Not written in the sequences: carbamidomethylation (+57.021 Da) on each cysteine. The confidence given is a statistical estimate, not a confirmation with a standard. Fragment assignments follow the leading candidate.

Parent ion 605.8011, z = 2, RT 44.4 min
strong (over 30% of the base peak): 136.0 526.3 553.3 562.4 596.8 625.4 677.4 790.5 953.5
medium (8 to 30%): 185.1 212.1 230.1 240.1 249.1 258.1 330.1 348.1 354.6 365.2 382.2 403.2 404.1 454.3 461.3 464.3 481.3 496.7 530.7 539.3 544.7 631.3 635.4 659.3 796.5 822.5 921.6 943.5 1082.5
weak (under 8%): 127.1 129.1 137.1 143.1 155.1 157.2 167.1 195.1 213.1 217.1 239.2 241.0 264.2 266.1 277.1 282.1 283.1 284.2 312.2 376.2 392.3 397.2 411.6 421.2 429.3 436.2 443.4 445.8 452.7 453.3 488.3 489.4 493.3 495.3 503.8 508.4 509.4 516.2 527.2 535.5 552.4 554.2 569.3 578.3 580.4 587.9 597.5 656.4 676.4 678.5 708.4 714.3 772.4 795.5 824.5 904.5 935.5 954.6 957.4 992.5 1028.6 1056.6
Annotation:
y1: 185.1
y2: 348.1
y3: 461.3
y4: 562.4
y5: 677.4
y6: 790.5
y7: 953.5
y8: 1082.5
b2: 258.1
b3: 421.2
y1-H2O: 167.1
y5-H2O: 659.3
y6-H2O: 772.4
y7-H2O: 935.5
b2-H2O: 240.1
b3-H2O: 403.2
b4-H2O: 516.2
b5-H2O: 631.3
a2: 230.1
y2-H2O or y5-H2O++: 330.1
parent-H2O++: 596.8
immonium Y: 136.0
y5 isotope: 678.5
y7 isotope: 954.6
Leading candidate: QEYLDTLYR(+10)
Reliability: very strong
Close rivals: n/a
Monoisotopic mass: 1209.5905 Da
Mass error: -2.4 ppm
Intensity explained: 48%
Bond coverage: 8 of 8
From protein: Eukaryotic translation initiation factor 3 subunit E (EIF3E, P60228)
Location: 125-133
Observed mass: 1209.588 Da

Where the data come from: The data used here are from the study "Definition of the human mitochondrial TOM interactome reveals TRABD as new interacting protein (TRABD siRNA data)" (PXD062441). Biological source: Homo sapiens. Recorded for this sample: strain: HEK293 Flp-In T-REx; material: whole cell lysate; medium: SILAC DMEM high glucose with 10% dialyzed FBS; time: 72 h after siRNA transfection; silac mix: TRABD siRNA versus non-targeting siRNA. The digestion used trypsin. Measured on Orbitrap Ascend (HCD). Expect fragment mass errors of up to 0.5 m/z.